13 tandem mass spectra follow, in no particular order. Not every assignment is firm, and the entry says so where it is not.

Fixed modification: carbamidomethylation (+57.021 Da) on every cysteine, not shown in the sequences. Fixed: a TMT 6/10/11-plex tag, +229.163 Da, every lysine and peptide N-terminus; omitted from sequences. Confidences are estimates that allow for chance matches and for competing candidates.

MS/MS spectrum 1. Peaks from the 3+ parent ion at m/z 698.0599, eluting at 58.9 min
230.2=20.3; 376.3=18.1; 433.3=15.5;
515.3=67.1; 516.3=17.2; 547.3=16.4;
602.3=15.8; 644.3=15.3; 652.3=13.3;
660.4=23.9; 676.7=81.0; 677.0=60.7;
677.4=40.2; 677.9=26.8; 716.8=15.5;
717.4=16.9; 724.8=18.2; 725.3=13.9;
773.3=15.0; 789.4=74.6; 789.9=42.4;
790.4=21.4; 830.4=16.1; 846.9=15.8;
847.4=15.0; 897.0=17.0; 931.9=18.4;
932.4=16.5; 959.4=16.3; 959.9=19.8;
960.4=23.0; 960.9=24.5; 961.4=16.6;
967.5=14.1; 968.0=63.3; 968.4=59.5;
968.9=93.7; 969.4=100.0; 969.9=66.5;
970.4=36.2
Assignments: 515.3 -> b3 | 789.9 -> y10^2 | 660.4 -> y4 | 724.8 -> y9^2 | 376.3 -> y1 | 516.3 -> b3+i | 897.0 -> y12^2 | 717.4 -> b9^2 | 547.3 -> y3 | 830.4 -> b11^2 | 602.3 -> y7^2 | 846.9 -> y11^2 | 433.3 -> y2 | 644.3 -> b4 | 773.3 -> b10^2 | 652.3 -> b8^2
Putative peptide: AVDEMNGKELNGK, 0.99

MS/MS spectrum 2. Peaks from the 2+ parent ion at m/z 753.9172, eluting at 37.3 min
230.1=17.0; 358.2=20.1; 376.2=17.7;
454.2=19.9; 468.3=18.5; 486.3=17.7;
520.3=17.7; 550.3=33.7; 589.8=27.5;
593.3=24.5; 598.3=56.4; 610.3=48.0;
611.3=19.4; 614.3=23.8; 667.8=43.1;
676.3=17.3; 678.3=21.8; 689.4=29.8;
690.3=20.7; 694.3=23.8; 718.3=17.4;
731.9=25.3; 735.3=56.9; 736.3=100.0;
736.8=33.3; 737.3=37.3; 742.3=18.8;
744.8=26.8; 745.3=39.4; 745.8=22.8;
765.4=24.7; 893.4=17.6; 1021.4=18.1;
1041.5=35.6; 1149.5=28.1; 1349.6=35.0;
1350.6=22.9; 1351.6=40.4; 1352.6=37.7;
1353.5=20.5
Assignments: 745.3 -> precursor-18^2 | 1149.5 -> y9 | 765.4 -> y6 | 614.3 -> b3 | 678.3 -> y5 | 358.2 -> b1 | 742.3 -> b4 | 468.3 -> b2-18 | 1021.4 -> y8 | 376.2 -> y1 | 486.3 -> b2 | 893.4 -> y7
Putative peptide: QQQQSGSGTK, 0.99

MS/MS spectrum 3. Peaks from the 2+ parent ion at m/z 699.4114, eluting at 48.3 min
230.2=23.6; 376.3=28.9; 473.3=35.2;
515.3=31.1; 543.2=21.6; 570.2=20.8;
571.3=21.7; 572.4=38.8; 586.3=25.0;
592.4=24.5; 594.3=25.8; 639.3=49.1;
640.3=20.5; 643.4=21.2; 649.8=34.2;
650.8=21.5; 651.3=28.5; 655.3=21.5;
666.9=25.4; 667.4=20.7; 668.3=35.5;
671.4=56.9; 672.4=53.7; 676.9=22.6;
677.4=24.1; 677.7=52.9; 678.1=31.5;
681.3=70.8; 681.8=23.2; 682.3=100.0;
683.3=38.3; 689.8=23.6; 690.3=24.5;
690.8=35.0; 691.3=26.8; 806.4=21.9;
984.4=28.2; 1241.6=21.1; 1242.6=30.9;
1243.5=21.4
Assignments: 572.4 -> y3 | 668.3 -> b4 | 690.8 -> precursor-18^2 | 376.3 -> y1 | 691.3 -> precursor-17^2 | 643.4 -> y4
Putative peptide: ETHASAPVK, 0.90

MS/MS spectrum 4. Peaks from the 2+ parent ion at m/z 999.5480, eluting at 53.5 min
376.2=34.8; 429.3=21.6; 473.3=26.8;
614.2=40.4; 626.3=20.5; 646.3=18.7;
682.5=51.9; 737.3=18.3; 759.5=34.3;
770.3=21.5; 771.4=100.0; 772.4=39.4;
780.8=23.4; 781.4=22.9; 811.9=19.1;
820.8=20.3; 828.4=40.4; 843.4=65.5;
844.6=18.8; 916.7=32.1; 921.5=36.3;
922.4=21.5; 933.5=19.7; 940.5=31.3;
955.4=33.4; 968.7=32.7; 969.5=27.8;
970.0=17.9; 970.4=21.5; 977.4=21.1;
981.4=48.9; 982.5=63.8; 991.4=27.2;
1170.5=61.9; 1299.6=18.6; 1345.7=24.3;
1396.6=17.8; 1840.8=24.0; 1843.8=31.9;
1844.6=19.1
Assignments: 1170.5 -> y8 | 828.4 -> b5 | 376.2 -> y1 | 991.4 -> precursor-17^2 | 811.9 -> b12^2 | 1299.6 -> y9 | 1396.6 -> y10-17
Putative peptide: AFHNEAQVNPERK, 0.90

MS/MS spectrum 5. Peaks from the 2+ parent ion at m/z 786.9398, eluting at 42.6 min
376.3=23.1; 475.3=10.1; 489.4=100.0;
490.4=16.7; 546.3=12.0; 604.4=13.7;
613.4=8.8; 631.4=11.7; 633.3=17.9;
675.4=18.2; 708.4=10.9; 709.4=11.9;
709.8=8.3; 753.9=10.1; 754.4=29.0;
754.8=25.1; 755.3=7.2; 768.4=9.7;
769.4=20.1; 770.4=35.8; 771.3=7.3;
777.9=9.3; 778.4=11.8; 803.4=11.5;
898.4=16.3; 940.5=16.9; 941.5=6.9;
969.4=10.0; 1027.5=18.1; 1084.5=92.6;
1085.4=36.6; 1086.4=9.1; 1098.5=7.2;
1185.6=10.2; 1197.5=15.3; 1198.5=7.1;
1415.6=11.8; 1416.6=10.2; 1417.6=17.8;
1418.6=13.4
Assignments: 489.4 -> y2 | 1084.5 -> b9 | 1085.4 -> b9+i | 770.4 -> b6 | 376.3 -> y1 | 675.4 -> y4 | 1027.5 -> y7 | 633.3 -> b5 | 940.5 -> y6 | 490.4 -> y2+i | 898.4 -> b7 | 1197.5 -> b10 | 604.4 -> y3 | 546.3 -> b4 | 803.4 -> y5 | 1185.6 -> y9 | 475.3 -> b3 | 969.4 -> b8 | 777.9 -> precursor-18^2 | 771.3 -> b6+i | 1098.5 -> y8 | 1198.5 -> b10+i
Putative peptide: SASASHQADIK, 0.99

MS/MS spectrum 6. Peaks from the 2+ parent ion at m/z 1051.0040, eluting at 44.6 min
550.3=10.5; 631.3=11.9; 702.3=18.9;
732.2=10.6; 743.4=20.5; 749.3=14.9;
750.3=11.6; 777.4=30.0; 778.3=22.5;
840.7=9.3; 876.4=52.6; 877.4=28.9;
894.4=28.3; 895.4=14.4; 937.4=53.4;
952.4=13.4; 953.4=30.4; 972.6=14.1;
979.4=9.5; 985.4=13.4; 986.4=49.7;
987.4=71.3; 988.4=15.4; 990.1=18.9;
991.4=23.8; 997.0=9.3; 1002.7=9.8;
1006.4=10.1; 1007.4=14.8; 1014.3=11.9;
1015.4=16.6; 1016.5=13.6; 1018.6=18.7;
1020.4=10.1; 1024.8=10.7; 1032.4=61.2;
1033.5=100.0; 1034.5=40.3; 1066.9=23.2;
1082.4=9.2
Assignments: 937.4 -> y7 | 777.4 -> a6 | 749.3 -> y5-17 | 631.3 -> b4 | 550.3 -> y3 | 1020.4 -> b8
Putative peptide: EQSGSSTNGSNGSESSK, 0.90

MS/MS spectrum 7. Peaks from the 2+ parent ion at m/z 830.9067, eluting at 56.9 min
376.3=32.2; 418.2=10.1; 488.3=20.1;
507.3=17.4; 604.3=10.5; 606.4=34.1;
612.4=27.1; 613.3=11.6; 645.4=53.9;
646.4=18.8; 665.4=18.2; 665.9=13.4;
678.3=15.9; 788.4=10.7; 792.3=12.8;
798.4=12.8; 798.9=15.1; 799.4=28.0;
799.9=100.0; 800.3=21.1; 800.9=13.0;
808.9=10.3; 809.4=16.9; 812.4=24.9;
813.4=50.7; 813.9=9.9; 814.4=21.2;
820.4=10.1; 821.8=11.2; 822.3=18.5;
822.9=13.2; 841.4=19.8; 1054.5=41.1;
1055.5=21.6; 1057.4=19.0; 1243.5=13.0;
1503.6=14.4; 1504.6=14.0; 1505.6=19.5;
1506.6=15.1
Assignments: 841.4 -> y8 | 1057.4 -> y10 | 1243.5 -> y11 | 792.3 -> a5 | 821.8 -> precursor-18^2 | 604.3 -> b3 | 820.4 -> b5 | 418.2 -> b2
Putative peptide: GMWSEGNGSHTIR, 0.90

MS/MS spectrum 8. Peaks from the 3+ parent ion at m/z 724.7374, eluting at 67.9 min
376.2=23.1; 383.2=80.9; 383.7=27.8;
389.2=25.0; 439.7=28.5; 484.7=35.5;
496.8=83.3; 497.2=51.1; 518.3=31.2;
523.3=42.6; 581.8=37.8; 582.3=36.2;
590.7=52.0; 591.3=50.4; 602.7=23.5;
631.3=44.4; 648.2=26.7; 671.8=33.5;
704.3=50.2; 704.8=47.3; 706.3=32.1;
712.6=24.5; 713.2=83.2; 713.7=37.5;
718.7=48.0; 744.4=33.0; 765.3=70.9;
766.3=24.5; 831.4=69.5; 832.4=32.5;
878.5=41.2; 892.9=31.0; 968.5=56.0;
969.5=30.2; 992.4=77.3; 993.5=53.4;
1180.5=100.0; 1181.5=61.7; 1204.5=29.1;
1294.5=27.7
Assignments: 1180.5 -> b8 | 496.8 -> y6^2 | 992.4 -> y6 | 1181.5 -> b8+i | 968.5 -> b6 | 993.5 -> y6+i | 590.7 -> b8^2 | 718.7 -> precursor-18^3 | 581.8 -> b8-18^2 | 969.5 -> b6+i | 1204.5 -> y8 | 602.7 -> y8^2 | 376.2 -> y1
Putative peptide: ITTEFFDPLFVEQK, 0.60

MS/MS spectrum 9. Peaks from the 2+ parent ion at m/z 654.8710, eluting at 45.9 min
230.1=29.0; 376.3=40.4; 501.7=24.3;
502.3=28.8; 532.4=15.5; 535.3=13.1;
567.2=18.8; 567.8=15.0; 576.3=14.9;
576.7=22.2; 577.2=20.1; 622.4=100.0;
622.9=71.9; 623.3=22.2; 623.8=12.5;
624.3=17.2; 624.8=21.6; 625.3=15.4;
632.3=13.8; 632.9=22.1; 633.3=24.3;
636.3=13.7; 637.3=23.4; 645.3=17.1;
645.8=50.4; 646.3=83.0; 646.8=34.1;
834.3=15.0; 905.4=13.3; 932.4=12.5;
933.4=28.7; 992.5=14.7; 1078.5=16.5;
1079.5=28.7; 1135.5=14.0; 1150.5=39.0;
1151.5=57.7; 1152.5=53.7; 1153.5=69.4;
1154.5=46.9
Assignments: 646.3 -> y4 | 645.8 -> precursor-18^2 | 376.3 -> y1 or a2 | 933.4 -> b7 | 645.3 -> b4-18 | 532.4 -> y3 | 834.3 -> b6 | 992.5 -> y7 | 905.4 -> y6 | 535.3 -> b3
Putative peptide: SSMQNGVK, 0.99

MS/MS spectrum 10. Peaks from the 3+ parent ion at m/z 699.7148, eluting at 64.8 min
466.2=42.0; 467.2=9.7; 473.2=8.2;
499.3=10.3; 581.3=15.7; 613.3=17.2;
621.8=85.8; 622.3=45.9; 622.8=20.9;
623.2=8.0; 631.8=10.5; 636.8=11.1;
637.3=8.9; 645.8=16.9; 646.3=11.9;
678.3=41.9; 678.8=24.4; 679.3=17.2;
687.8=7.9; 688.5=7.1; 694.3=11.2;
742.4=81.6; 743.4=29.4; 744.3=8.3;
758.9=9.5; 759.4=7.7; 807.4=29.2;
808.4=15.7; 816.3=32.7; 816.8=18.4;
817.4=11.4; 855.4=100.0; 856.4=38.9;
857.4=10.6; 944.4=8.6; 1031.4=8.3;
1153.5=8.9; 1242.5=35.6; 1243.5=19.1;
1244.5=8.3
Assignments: 855.4 -> b5 | 621.8 -> y10^2 | 742.4 -> b4 | 466.2 -> y3 | 678.3 -> y11^2 | 856.4 -> b5+i | 1242.5 -> y10 | 816.3 -> b12^2 | 743.4 -> b4+i | 807.4 -> y6 | 1243.5 -> y10+i | 645.8 -> b9^2 | 581.3 -> y4 | 808.4 -> y6+i | 694.3 -> y5 | 636.8 -> b9-18^2 | 499.3 -> b2 | 467.2 -> y3+i | 758.9 -> b11^2 | 1153.5 -> b8 | 944.4 -> y7 | 1031.4 -> y8 | 473.2 -> y7^2
Putative peptide: LRNEIPNSHILDQYR, 0.99

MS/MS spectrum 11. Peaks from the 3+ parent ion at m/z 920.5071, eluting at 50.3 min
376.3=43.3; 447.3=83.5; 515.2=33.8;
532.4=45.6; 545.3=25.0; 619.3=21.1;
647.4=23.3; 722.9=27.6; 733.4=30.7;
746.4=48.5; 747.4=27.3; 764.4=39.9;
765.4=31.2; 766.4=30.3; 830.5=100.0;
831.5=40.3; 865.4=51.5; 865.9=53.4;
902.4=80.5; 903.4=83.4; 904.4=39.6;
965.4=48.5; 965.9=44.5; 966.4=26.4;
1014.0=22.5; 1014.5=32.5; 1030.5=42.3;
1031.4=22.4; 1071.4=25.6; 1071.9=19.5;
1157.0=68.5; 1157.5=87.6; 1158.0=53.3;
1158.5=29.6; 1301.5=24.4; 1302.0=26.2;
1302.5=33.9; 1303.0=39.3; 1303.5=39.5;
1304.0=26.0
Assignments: 830.5 -> b4 | 1157.5 -> b17^2 | 447.3 -> y2 | 865.9 -> b11^2 | 965.4 -> y15^2 | 376.3 -> y1 | 1030.5 -> y8 | 831.5 -> b4+i | 733.4 -> y5 | 722.9 -> y12^2 or b8^2 | 1071.4 -> b15^2 | 545.3 -> y3-17 | 1014.0 -> b14^2 or y16-18^2 | 1031.4 -> y8+i | 619.3 -> y4
Putative peptide: GKADAGKEGNNPAENGDAK, 0.90

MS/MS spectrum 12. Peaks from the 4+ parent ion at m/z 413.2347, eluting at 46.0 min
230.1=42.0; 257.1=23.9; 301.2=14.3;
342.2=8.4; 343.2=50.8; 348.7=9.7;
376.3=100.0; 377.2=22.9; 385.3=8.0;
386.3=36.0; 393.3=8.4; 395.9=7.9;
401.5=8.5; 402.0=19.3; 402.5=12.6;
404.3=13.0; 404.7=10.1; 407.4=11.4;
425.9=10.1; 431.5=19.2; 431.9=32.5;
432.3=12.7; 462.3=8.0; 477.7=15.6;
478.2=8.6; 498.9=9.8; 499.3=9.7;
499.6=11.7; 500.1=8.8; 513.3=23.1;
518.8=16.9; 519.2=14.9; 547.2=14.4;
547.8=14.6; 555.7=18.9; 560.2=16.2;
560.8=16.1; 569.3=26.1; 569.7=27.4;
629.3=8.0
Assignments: 376.3 -> y1 | 569.3 -> b7^2 | 513.3 -> y2 | 555.7 -> y7^2 | 518.8 -> b6^2 | 477.7 -> y6^2 | 348.7 -> b3^2
Putative peptide: FYRPENTHK, 0.99

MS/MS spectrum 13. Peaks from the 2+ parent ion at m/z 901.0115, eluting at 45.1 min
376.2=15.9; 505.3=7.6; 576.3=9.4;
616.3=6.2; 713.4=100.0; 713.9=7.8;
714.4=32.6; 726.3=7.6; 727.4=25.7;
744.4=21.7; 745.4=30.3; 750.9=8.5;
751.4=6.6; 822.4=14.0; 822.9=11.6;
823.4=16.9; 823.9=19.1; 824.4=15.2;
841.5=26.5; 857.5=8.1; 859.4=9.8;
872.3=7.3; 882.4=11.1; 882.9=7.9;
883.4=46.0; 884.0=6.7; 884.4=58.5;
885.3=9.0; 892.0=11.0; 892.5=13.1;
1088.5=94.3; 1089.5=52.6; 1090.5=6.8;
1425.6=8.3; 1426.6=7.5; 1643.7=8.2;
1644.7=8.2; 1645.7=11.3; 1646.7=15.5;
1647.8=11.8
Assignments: 713.4 -> y4 | 1088.5 -> b7 | 1089.5 -> b7+i | 841.5 -> b5-18 | 376.2 -> y1 | 892.0 -> precursor-18^2 | 859.4 -> b5 | 576.3 -> y3 | 750.9 -> y10^2 | 1425.6 -> b10 | 505.3 -> y2 | 1426.6 -> b10+i
Putative peptide: AGSGKNDHAEK, 0.99

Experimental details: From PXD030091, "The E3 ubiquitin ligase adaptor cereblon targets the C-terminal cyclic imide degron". Organisms in this study: Homo sapiens and Bos taurus. The study maps C-terminal cyclic imide post-translational modifications in proteins and tests whether the E3 ligase adaptor cereblon recognises them as degrons. Proteomes of tissues (red blood cells, bovine lens) and human cell lines were profiled by TMT-labelled quantitative proteomics to see how cereblon regulates these modifications globally. Conditions of this sample: strain: HEK293T; material: cells. Protease for the digest: trypsin. Mass spectrometer Orbitrap Fusion Lumos, fragmentation CID. The fragment scans are low resolution (about ±0.5 m/z).